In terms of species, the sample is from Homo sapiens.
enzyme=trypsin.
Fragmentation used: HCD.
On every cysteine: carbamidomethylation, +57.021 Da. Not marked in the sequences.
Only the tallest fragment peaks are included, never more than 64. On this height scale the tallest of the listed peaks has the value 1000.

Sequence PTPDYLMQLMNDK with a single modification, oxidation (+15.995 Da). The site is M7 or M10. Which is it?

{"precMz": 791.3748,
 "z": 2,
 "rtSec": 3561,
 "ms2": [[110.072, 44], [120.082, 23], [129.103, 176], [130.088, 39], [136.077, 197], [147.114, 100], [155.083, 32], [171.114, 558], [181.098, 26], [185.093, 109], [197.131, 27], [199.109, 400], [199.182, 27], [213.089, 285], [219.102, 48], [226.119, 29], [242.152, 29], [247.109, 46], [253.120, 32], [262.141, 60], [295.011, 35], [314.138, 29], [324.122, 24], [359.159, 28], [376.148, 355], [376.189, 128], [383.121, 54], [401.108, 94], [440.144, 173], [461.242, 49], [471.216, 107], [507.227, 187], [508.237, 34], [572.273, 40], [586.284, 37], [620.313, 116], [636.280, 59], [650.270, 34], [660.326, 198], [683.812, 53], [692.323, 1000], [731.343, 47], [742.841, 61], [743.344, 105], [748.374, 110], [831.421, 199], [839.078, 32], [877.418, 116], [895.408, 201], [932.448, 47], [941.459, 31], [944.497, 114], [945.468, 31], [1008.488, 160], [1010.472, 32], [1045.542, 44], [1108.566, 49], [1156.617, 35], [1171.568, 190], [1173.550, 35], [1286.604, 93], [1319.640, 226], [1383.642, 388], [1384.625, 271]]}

M7, not M10, is consistent with y4+ at 507.227, y5+ at 620.313 and y6+ at 748.374. The answer is M7, corresponding to PTPDYLM[Oxidation]QLMNDK.

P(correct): 0.99
Peak assignments: 129.103 y1-H2O+, 130.088 y1-NH3+, 136.077 imm Y, 147.114 y1+, 171.114 a2+, 181.098 b2-H2O+, 185.093 internal PD-CO, 199.109 b2+, 213.089 internal PD, 242.152 internal QL, 262.141 y2+, 314.138 internal TPD, 359.159 y3-NH3+, 376.189 y3+, 507.227 y4+, 586.284 y9++, 620.313 y5+, 636.280 internal PDYLM[Oxidation], 660.326 y11-CH4SO++, 683.812 y11-NH3++, 692.323 y11++, 731.343 y6-NH3+, 742.841 y12++, 743.344 y12++ isotope, 748.374 y6+, 895.408 y7+, 944.497 y8-CH4SO+, 1008.488 y8+, 1171.568 y9+, 1286.604 y10+, 1319.640 y11-CH4SO+, 1383.642 y11+